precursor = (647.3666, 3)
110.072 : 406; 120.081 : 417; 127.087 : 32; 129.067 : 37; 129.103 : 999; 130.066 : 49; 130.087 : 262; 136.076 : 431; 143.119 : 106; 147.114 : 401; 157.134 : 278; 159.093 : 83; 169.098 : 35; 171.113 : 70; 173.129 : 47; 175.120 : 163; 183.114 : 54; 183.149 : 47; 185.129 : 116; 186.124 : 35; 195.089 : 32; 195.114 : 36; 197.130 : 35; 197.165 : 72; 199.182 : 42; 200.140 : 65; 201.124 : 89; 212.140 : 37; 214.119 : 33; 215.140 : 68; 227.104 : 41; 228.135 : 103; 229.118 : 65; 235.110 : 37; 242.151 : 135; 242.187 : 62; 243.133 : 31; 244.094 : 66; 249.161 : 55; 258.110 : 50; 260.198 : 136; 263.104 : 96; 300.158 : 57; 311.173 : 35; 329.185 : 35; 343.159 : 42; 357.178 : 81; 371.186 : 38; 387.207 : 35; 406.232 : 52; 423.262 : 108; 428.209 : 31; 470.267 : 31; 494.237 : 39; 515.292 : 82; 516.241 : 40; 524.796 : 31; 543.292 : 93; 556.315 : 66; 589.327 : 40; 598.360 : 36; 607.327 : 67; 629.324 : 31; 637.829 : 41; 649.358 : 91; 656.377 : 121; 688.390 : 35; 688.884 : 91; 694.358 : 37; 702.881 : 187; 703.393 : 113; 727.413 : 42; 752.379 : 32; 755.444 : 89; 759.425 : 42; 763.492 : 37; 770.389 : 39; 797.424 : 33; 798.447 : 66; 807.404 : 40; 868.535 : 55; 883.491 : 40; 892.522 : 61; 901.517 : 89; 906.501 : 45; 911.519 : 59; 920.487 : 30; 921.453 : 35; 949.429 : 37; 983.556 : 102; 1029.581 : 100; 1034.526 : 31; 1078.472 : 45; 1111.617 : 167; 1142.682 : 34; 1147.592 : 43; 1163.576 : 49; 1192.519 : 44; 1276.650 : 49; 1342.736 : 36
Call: KLEGAVEAIHENLIYLK - very strong
Modified residues: none; Chemical formula: C89H146N22O26; Calculated mass: 1939.0779 Da; Precursor error: +0.1 ppm; Intensity explained: 45%; Backbone bonds with an ion: 10 of 16; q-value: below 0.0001; Precursor neutral mass: 1939.078 Da; Order not fixed by the main ion series: E3-V6, E7-A8, E11-L13
Explained peaks: y1 147.114 | y2 260.198 | y3 423.262 | y7 892.522 | y8 1029.581 | y8^2 515.292 | y11 1342.736 | y16^2 906.501 | b2 242.187 | b6 598.360 | b8 798.447 | b9 911.519 | b10^2 524.796 | b13^2 702.881 | b14^2 759.425 | y1-H2O 129.103 | y1-NH3 130.087 | y3-NH3 406.232 | b12-NH3^2 637.829 | int(GAV) 228.135 | int(EGA) 258.110 | int(LEG) 300.158 | int(ENL) 357.178 | int(IHEN) 494.237 | imm(H) 110.072 | imm(Y) 136.076

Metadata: Proteolysis: trypsin. For these spectra the fragmentation method was HCD.